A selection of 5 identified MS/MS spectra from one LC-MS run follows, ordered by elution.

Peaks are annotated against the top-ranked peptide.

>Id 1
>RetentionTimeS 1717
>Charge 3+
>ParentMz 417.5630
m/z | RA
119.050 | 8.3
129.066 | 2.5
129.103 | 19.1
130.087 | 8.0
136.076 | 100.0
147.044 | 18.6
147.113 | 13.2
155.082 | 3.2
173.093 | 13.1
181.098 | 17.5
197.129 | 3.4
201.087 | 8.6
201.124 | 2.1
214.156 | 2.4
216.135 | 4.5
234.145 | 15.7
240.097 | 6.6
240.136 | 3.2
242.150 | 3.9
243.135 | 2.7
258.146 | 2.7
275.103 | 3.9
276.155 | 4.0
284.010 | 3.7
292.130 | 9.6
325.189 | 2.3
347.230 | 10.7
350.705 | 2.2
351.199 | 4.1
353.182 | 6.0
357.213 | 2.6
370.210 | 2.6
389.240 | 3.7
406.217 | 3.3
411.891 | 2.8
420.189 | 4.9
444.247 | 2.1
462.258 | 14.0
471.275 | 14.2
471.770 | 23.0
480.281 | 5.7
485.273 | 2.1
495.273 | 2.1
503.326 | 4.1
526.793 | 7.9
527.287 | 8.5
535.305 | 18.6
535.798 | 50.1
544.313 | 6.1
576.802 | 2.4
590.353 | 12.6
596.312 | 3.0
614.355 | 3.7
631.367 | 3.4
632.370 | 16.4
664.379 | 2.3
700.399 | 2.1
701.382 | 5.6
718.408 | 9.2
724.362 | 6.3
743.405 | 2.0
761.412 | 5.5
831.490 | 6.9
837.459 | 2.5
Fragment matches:
147.113: y1
234.145: y2
347.230: y3
462.258: y4
590.353: y5
718.408: y6
831.490: y7
480.281: y8^2
544.313: y9^2
292.130: b2
420.189: b3
129.103: y1-H2O
130.087: y1-NH3
216.135: y2-H2O
444.247: y4-H2O
700.399: y6-H2O
701.382: y6-NH3
350.705: y6-H2O^2
351.199: y6-NH3^2
471.275: y8-H2O^2
471.770: y8-NH3^2
535.305: y9-H2O^2
535.798: y9-NH3^2
275.103: b2-NH3
411.891: precursor-NH3^3
201.124: internal-LS
214.156: internal-QL-CO
242.150: internal-QL
357.213: internal-KDL
370.210: internal-QQL
485.273: internal-LQKD
136.076: imm Y
Candidate peptides: {"YQQLQKDLSK": 0.99}
Mods: none | Chemical formula: C55H91N15O18 | Calculated mass: 1249.6667 Da | Share of listed intensity explained: 68% | Bonds covered: 9 of 9 | Neutral mass: 1249.667 Da

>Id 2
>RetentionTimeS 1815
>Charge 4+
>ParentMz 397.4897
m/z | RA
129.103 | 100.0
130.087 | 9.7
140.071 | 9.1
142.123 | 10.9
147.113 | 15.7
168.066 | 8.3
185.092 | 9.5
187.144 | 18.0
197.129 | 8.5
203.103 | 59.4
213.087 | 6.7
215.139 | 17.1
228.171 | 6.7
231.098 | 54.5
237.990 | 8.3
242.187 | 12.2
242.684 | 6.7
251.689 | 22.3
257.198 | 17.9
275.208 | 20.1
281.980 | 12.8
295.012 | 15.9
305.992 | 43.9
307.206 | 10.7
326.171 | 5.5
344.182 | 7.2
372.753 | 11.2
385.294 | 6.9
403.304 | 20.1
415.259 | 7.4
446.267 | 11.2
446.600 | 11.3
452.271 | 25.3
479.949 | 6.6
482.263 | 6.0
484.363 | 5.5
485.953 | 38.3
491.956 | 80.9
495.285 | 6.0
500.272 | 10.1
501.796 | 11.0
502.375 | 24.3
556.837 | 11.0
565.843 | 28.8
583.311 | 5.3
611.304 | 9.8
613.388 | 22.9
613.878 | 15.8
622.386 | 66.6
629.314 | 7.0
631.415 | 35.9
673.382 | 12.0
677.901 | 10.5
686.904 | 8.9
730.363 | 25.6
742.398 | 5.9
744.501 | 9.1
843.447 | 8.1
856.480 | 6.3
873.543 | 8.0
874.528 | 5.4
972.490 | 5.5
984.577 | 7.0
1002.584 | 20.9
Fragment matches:
147.113: y1
275.208: y2
403.304: y3
502.375: y4
251.689: y4^2
631.415: y5
744.501: y6
372.753: y6^2
873.543: y7
1002.584: y8
501.796: y8^2
565.843: y9^2
622.386: y10^2
415.259: y10^3
686.904: y11^2
491.956: y12^3
215.139: b2
344.182: b3
843.447: b7
129.103: y1-H2O
130.087: y1-NH3
257.198: y2-H2O
385.294: y3-H2O
484.363: y4-H2O
307.206: y5-H2O^2
984.577: y8-H2O
556.837: y9-H2O^2
613.878: y10-NH3^2
677.901: y11-H2O^2
197.129: b2-H2O
326.171: b3-H2O
187.144: a2
203.103: internal-TE-CO
213.087: internal-TE-H2O
228.171: internal-VK
231.098: internal-TE
242.187: internal-LK
500.272: internal-ELKE
Candidate peptides: {"ITELKEEIEVKKK": 0.99}
Mods: none | Chemical formula: C71H127N17O23 | Calculated mass: 1585.9291 Da | Share of listed intensity explained: 70% | Bonds covered: 12 of 12 | Neutral mass: 1585.930 Da

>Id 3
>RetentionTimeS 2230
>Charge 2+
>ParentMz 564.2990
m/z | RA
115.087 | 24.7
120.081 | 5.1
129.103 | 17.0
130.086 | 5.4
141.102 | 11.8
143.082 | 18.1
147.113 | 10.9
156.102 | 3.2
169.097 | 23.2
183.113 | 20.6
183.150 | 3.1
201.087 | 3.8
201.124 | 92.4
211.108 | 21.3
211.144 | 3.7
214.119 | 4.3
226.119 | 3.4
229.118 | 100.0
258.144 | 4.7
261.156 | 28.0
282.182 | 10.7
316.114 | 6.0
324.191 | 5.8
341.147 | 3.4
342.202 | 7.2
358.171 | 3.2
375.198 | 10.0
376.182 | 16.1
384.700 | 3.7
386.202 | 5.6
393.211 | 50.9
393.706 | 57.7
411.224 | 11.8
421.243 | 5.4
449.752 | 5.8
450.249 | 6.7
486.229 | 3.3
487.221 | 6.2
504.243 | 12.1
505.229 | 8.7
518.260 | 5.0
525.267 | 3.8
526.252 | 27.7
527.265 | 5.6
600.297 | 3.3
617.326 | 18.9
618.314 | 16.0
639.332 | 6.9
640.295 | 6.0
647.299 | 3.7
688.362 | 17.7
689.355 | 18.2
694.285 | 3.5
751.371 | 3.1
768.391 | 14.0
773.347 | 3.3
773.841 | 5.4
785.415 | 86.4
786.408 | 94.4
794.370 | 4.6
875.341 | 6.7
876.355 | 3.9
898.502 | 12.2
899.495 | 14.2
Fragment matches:
147.113: y1
261.156: y2
376.182: y3
505.229: y4
618.314: y5
689.355: y6
786.408: y7
393.706: y7^2
899.495: y8
450.249: y8^2
229.118: b2
342.202: b3
129.103: y1-H2O
130.086: y1-NH3
487.221: y4-H2O
600.297: y5-H2O
768.391: y7-H2O
384.700: y7-H2O^2
211.108: b2-H2O
324.191: b3-H2O
421.243: b4-H2O
201.124: a2
141.102: internal-PA-CO
169.097: internal-PA
183.150: internal-LP-CO
211.144: internal-LP
282.182: internal-LPA
411.224: internal-PALE
526.252: internal-PALEN[+0.9840]
640.295: internal-PALEN[+0.9840]N
Candidate peptides: {"EVLPALEN[+0.9840]NK": 0.95, "EVLPALENN[+0.9840]K": 0.05}
Mods: deamidation on N8 | Chemical formula: C49H82N12O18 | Calculated mass: 1126.5870 Da | Share of listed intensity explained: 63% | Bonds covered: 8 of 9 | Neutral mass: 1126.583 Da

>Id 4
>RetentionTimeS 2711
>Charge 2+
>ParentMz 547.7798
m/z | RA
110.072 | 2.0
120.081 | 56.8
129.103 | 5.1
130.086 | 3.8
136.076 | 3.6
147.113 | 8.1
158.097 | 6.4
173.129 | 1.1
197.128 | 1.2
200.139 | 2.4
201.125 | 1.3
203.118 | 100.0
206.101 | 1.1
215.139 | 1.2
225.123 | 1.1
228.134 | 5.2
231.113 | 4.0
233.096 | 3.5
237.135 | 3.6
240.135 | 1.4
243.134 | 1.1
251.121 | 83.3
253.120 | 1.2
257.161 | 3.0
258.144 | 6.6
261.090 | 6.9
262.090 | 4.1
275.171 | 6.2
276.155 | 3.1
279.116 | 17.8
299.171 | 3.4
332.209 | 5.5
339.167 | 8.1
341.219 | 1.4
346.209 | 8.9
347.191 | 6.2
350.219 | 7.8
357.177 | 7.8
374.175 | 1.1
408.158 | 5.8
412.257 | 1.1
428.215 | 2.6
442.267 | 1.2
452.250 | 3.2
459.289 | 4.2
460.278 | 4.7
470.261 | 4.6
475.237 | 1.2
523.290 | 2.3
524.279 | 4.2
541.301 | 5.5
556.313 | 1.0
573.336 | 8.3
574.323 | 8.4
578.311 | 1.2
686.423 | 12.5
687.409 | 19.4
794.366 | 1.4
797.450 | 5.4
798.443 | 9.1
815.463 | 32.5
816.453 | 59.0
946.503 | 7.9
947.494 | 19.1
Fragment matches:
147.113: y1
275.171: y2
346.209: y3
459.289: y4
574.323: y5
687.409: y6
816.453: y7
947.494: y8
279.116: b2
408.158: b3
129.103: y1-H2O
130.086: y1-NH3
257.161: y2-H2O
258.144: y2-NH3
442.267: y4-NH3
798.443: y7-H2O
251.121: a2
215.139: internal-EL-CO
225.123: internal-EL-H2O
233.096: internal-ME-CO
243.134: internal-EL
261.090: internal-ME
374.175: internal-MEL
428.215: internal-N[+0.9840]LAQ
120.081: imm F
Candidate peptides: {"FMELN[+0.9840]LAQK": 0.90}
Mods: deamidation on N5 | Chemical formula: C49H79N11O15S | Calculated mass: 1093.5478 Da | Share of listed intensity explained: 55% | Bonds covered: 8 of 8 | Neutral mass: 1093.545 Da

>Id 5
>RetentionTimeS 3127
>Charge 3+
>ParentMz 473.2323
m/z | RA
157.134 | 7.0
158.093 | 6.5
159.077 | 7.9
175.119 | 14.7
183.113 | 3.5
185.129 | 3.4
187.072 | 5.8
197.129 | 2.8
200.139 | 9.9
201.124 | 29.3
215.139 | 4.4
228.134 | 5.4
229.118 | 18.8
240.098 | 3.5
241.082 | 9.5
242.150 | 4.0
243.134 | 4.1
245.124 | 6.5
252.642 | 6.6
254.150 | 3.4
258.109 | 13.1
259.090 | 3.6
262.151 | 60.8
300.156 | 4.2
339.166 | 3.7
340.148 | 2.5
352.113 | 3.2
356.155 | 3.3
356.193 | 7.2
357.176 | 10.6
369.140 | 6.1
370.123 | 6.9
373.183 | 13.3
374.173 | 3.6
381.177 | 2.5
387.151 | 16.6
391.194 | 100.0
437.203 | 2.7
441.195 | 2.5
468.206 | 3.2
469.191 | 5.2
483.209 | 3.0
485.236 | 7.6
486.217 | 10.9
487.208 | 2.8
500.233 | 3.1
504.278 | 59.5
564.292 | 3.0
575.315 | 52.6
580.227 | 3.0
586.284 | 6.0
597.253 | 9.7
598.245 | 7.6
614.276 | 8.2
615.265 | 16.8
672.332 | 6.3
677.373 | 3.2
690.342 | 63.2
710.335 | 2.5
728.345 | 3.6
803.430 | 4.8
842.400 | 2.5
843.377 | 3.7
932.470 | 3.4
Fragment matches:
175.119: y1
262.151: y2
391.194: y3
504.278: y4
252.642: y4^2
575.315: y5
690.342: y6
803.430: y7
932.470: y8
229.118: b2
357.176: b3
486.217: b4
615.265: b5
728.345: b6
843.377: b7
158.093: y1-NH3
245.124: y2-NH3
373.183: y3-H2O
672.332: y6-H2O
586.284: y10-H2O^2
339.166: b3-H2O
340.148: b3-NH3
468.206: b4-H2O
469.191: b4-NH3
597.253: b5-H2O
710.335: b6-H2O
201.124: a2
157.134: internal-AL-CO
159.077: internal-DA-CO
185.129: internal-AL
187.072: internal-DA
215.139: internal-EI-CO
240.098: internal-QE-H2O
242.150: internal-LQ
243.134: internal-EI
258.109: internal-QE
300.156: internal-IDA
369.140: internal-QEE-H2O
387.151: internal-QEE
500.233: internal-LQEE
Candidate peptides: {"N[+0.9840]LQEEIDALESR": 0.90, "NLQ[+0.9840]EEIDALESR": 0.10}
Mods: deamidation on N1 | Chemical formula: C58H96N16O25 | Calculated mass: 1416.6733 Da | Share of listed intensity explained: 85% | Bonds covered: 10 of 11 | Neutral mass: 1416.675 Da

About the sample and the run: Sample origin: Homo sapiens. The peptides result from digestion with trypsin. Fragment ions were generated by HCD.